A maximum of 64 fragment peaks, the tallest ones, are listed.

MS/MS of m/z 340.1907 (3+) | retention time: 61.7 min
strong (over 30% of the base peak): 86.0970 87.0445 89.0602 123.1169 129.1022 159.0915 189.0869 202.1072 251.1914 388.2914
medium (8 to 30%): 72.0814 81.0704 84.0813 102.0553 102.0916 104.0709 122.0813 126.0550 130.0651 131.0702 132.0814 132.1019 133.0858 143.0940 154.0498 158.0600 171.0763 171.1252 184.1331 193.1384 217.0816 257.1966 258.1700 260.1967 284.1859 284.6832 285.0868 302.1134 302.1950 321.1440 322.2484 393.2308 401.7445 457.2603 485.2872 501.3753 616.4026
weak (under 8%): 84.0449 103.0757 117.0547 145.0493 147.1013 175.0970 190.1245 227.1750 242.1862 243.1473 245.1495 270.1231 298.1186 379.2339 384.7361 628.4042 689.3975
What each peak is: 84.0449 (Imm-E-H2O), 84.0813 (Imm-K-NH3), 86.0970 (Imm-L/I), 102.0553 (Imm-E), 132.1019 (y1), 159.0915 (Imm-W), 189.0869 (a2), 217.0816 (b2), 242.1862 (y2-H2O), 251.1914 (y4^2), 260.1967 (y2), 388.2914 (y3), 393.2308 (y6-NH3^2), 401.7445 (y6^2), 457.2603 (y7-H2O^2), 501.3753 (y4), 616.4026 (y5)
Peptide matches:
* SEWDIKKL | high
PTMs: none
Elemental formula: C47H75N11O14
Calculated monoisotopic mass: 1017.5495 Da
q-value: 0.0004
Source protein: A-kinase anchor protein 11 (AKAP11, Q9UKA4)
Residues whose order the peaks leave open: S1-E2

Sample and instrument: The sample derives from Homo sapiens. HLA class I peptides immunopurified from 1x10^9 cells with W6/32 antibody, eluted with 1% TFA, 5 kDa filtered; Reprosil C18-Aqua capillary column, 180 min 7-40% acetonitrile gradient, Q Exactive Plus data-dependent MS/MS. Sample conditions: strain: HMy2.C1R transfected with HLA-B*40:02; material: B lymphoblastoid cells; extract: HLA class I-bound peptides (W6/32 immunoaffinity, acid elution). No protease digestion was performed before the peptides were measured. The data were collected using HCD fragmentation.